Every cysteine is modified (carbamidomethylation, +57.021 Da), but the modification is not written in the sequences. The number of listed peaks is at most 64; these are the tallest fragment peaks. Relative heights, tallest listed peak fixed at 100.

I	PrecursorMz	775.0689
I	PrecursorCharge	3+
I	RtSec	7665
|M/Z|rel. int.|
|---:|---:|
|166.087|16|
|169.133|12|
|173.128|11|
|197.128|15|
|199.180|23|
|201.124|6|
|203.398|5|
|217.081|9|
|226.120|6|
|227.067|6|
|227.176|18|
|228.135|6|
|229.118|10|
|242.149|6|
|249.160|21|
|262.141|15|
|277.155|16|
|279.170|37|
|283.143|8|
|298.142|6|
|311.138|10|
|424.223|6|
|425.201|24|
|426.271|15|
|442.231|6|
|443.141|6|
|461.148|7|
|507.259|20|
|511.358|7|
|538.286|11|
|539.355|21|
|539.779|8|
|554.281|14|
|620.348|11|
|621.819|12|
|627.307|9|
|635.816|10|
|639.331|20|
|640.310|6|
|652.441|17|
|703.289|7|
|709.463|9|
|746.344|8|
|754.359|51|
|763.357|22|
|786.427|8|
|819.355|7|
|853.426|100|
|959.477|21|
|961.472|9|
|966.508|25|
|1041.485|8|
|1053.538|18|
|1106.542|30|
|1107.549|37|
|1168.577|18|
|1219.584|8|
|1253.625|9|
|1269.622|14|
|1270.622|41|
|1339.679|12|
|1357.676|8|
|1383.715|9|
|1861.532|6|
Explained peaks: 262.141: y2 | 425.201: y3 | 538.286: y4 | 639.331: y5 | 754.359: y6 | 853.426: y7 | 966.508: y8 | 1053.538: y9 | 1168.577: y10 | 227.176: b2 | 426.271: b4 | 539.355: b5 | 652.441: b6 | 709.463: b7 | 1357.676: b13 | 640.310: y11-H2O^2 | 1253.625: b12-NH3 | 1339.679: b13-H2O | 199.180: a2 | 511.358: a5 | 173.128: int. SI-CO | 201.124: int. SI | 217.081: int. SE | 242.149: int. QL | 249.160: int. LY-CO | 277.155: int. LY | 461.148: int. SEED
Putative peptide: LLAQLLGTSEEDSIVDTLYDK, probability 0.99
PTMs: none | Share of listed intensity explained: 52% | Bond coverage: 14 of 20 | From protein: MYG1 exonuclease isoform X1 (Myg1, G3HV49) | Neutral mass: 2322.185 Da | Stretches of unproven order: A3-Q4, T8-E11, D20-K21

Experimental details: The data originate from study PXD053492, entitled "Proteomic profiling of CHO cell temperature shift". Sample organism: Cricetulus griseus. Sample details: strain: CHO-K1 (monoclonal antibody producing); material: cells; medium: SFM-II; treatment: 37 °C (no shift). The enzyme used for digestion was trypsin. The mass spectrometer used was Orbitrap Eclipse, with HCD as the fragmentation method.